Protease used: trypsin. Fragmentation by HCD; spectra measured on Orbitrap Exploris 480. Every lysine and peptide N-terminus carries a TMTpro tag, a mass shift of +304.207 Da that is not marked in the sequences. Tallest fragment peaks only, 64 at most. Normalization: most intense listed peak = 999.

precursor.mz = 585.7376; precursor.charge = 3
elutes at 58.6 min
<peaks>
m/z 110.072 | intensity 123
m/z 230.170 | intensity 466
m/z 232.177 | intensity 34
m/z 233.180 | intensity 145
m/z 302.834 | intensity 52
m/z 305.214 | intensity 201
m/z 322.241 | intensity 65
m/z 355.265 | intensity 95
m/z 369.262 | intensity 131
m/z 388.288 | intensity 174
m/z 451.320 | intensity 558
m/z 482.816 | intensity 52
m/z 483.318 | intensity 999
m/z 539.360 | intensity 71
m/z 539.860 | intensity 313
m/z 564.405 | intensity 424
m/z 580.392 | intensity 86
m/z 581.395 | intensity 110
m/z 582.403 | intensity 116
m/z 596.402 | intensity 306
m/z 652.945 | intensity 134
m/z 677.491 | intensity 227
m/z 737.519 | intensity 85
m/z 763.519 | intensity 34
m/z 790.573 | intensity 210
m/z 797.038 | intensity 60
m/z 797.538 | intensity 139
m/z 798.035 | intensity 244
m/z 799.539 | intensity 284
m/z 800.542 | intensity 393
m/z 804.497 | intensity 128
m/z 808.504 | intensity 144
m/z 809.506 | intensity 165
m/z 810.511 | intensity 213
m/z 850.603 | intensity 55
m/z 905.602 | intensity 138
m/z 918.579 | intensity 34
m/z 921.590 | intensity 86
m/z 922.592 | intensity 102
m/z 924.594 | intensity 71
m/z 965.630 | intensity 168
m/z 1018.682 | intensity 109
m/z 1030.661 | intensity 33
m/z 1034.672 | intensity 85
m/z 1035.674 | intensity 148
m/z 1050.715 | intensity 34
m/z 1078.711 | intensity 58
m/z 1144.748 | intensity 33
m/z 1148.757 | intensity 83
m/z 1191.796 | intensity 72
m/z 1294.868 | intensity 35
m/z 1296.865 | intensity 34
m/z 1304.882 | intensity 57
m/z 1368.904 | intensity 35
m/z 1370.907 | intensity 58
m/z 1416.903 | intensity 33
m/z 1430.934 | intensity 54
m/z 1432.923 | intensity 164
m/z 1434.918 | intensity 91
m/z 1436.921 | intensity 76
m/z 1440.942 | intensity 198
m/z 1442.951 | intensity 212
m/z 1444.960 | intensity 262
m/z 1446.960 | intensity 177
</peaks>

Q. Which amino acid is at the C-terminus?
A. Lysine, i.e. K.

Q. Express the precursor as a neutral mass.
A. 1754.191 Da, where the mass equals 3 times (m/z − 1.00728).

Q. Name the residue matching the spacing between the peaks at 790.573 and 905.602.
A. The observed gap, 115.029, agrees with the residue mass of aspartate (D), 115.027.

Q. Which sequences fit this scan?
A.
#1 KIDILLK, 99%

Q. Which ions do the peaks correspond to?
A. cleaved tag (305.214), b1++ (369.262), y1 (451.320), b3++ (483.318), b4++ (539.860), y2 (564.405), b5++ (596.402), b6++ (652.945), y3 (677.491), b1 (737.519), y4 (790.573), b2 (850.603), y5 (905.602), b3 (965.630), y6 (1018.682), a4 (1050.715), b4 (1078.711), b5 (1191.796), b6 (1304.882)

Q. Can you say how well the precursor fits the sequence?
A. The m/z should be 585.7357 in theory, so the error is +3.3 ppm.

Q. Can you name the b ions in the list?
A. b1, b2, b3, b4, b5 and b6.